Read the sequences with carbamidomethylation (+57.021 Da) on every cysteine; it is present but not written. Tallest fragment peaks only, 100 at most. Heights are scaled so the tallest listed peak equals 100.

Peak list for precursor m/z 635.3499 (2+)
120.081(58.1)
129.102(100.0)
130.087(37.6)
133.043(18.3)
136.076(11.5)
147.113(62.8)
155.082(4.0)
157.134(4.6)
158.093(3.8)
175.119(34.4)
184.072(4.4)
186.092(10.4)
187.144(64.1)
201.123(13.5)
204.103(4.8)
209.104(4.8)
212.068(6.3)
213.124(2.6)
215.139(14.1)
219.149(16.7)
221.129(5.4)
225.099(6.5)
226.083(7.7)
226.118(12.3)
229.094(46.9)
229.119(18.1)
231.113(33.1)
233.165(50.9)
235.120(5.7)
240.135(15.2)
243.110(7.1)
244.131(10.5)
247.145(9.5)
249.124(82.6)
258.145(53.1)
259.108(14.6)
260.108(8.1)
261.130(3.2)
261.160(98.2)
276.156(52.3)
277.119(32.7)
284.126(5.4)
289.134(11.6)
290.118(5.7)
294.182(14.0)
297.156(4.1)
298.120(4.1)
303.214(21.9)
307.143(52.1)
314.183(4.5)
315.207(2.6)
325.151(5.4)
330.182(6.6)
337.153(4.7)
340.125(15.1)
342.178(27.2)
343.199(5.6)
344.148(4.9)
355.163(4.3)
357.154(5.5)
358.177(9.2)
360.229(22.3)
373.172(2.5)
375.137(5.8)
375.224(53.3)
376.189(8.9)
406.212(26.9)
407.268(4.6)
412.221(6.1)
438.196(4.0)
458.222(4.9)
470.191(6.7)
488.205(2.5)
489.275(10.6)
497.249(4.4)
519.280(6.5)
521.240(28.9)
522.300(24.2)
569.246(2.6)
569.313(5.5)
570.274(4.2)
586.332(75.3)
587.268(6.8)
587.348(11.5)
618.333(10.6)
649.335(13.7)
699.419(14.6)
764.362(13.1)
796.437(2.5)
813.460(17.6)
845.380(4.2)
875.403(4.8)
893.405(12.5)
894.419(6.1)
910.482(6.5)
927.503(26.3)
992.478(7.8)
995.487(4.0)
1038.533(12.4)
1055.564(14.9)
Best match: TLQNNLPGEKR
Confidence: almost certain, 99%
PTMs: none
Calculated mass: 1268.6837 Da
Protein match: Glyceraldehyde-3-phosphate dehydrogenase (gap, Q73MM0)
Protein's organism: Treponema denticola
Fragment annotation: 158.093 is y1-NH3+, 175.119 is y1+, 187.144 is a2+, 215.139 is b2+, 303.214 is y2+, 315.207 is a3+, 343.199 is b3+, 489.275 is y4+, 519.280 is y9-H2O++, 586.332 is y5+, 699.419 is y6+, 796.437 is y7-NH3+, 813.460 is y7+, 910.482 is y8-NH3+, 927.503 is y8+, 1038.533 is y9-NH3+, 1055.564 is y9+

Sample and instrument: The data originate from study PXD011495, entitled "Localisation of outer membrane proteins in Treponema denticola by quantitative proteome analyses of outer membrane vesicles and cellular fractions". The sample analysed here came from Treponema denticola ATCC 35405. Label-free proteomics of Treponema denticola outer membrane vesicles and cellular fractions to localise outer membrane proteins and lipoproteins. Whole cell samples are compared with other fractions across replicates. For digestion, trypsin was used. Fragment spectra were generated by HCD and measured on Q Exactive.